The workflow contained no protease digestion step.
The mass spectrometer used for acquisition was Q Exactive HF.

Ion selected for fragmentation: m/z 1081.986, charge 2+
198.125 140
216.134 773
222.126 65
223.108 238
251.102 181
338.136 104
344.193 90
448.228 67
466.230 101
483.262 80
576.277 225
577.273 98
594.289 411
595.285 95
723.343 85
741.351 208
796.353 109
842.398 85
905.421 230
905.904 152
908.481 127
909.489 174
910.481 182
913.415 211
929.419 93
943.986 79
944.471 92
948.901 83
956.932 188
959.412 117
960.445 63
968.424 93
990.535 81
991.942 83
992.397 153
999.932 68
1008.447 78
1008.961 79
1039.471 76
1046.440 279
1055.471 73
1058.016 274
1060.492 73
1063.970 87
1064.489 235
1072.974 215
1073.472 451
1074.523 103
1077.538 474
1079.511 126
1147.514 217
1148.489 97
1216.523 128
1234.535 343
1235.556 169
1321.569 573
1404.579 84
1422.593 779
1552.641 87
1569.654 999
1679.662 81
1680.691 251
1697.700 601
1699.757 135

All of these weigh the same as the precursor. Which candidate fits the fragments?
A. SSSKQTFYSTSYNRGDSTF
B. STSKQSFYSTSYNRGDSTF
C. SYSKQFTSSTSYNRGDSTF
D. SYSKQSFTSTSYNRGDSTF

Choice C, SYSKQFTSSTSYNRGDSTF.

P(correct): 99%
Fragment assignments:
- 216.134: internal SK
- 223.108: a2
- 251.102: b2
- 338.136: b3
- 344.193: internal SKQ
- 448.228: b4-H2O
- 466.230: b4
- 576.277: b5-H2O
- 577.273: b5-NH3
- 594.289: b5
- 723.343: b6-H2O
- 741.351: b6
- 796.353: y7
- 842.398: b7
- 905.421: b16(2+)
- 913.415: y16(2+)
- 929.419: b8
- 948.901: b17(2+)
- 956.932: y17(2+)
- 959.412: y8
- 1046.440: y9
- 1072.974: prec-H2O(2+)
- 1073.472: prec-NH3(2+)
- 1147.514: y10
- 1216.523: y11-H2O
- 1234.535: y11
- 1321.569: y12
- 1404.579: y13-H2O
- 1422.593: y13
- 1552.641: y14-NH3
- 1569.654: y14
- 1680.691: y15-NH3
- 1697.700: y15